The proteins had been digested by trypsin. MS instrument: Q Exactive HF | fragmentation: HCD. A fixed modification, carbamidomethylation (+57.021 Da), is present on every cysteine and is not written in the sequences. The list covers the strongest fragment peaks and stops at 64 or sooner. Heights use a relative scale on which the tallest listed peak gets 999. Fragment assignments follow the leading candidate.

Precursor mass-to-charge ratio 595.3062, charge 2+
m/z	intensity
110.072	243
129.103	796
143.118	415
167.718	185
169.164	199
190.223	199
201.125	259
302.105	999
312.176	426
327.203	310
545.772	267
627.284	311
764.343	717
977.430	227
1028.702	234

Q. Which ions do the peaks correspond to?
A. {"y2": 312.176, "y5": 627.284, "y6": 764.343, "y9^2+": 545.772, "b3": 327.203, "imm H": 110.072}

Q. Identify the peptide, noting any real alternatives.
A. VLNVHADEHR
P(correct): 99%

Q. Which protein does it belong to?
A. 30S ribosomal protein S1 (BSQ49_06375, A0A3S6QPJ1, Liquorilactobacillus hordei), residues 340 to 349.